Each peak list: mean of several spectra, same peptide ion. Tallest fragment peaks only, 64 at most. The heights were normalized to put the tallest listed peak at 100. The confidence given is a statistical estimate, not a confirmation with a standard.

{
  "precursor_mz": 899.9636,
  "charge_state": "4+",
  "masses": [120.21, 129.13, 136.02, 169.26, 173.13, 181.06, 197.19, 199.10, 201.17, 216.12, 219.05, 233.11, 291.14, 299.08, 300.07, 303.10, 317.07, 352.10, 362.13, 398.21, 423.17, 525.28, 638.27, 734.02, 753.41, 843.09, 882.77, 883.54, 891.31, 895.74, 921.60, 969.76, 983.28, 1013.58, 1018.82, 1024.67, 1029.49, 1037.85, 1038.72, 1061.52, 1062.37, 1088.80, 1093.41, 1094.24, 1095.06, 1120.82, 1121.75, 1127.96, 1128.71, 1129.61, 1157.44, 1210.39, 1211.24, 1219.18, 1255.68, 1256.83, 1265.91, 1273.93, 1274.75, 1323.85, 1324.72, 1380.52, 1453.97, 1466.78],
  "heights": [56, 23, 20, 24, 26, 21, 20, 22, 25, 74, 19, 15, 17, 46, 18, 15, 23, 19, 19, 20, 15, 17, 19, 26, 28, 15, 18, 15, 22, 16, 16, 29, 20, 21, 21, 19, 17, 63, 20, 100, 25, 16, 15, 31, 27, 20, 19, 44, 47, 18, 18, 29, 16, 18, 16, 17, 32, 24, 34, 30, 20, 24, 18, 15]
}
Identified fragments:
291.14 y3 +SGK
362.13 y4 +A
525.28 y5 +Y
638.27 y6 +L
753.41 y7 +D
1013.58 y9 +LF
1255.68 y11 +NK
1024.67 y17^2+
1093.41 y18^2+ +H
1128.71 y19^2+ +A
1210.39 y20^2+ +Y
1323.85 y22^2+ +VQ
1380.52 y23^2+ +L
1453.97 y24^2+ +F
969.76 y24^3+
1018.82 y25^3+ +F
1061.52 y27^3+ +AG
1094.24 y28^3+ +V
1127.96 y29^3+ +T
216.12 b2 +SQ
317.07 b3 +T
129.13 y1-H2O
199.10 b2-NH3
299.08 b3-H2O
398.21 b4-H2O
1037.85 y26^3+ or b18-H2O^2+
895.74 precursor-H2O^4+
120.21 F immonium
136.02 Y immonium
Shortlist:
1. SQTVAGFFLVQYAHLWQDHLNKLFDLYASGK (99%)
Modifications: none
Elemental formula: C170H246N42O45
Calculated mass: 3595.8252 Da
Explained intensity: 56%
Bond coverage: 18 of 30

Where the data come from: Origin (species): Zea mays. Fragmentation method: HCD. MS2 resolution: low (0.5 m/z tolerance).